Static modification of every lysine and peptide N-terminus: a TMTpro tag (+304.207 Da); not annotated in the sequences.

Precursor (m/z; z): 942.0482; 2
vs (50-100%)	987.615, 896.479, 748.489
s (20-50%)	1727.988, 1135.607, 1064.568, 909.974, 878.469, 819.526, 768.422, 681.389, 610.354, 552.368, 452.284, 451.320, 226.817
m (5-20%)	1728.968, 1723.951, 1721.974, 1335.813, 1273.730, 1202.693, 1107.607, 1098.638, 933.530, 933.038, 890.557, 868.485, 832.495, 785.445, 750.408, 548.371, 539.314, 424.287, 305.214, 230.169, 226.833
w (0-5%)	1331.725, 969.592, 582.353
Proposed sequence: FSAASQPAAPVTK (99%)
Elemental formula: C73[13C]14H141N17[15N]4O24 | Error: +0.5 ppm | Explained intensity: 77% | Backbone bonds with an ion: 11 of 12 | Observed mass: 1882.082 Da | Order taken from the database: P10-V11
Fragment ions:
intact tag 305.214
a1 424.287
y1 451.320
b1 452.284
b2 539.314
y2 552.368
a3 582.353
b3 610.354
b4 681.389
y4 748.489
b5-18 750.408
b5 768.422
y5 819.526
a6 868.485
b6-18 878.469
y6 890.557
b6 896.479
prec-18^2 933.038
prec-17^2 933.530
y7 987.615
b8 1064.568
y8-17 1098.638
a9 1107.607
b9 1135.607
b11 1331.725

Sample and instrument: Digest: trypsin. Acquired on Orbitrap Fusion Lumos.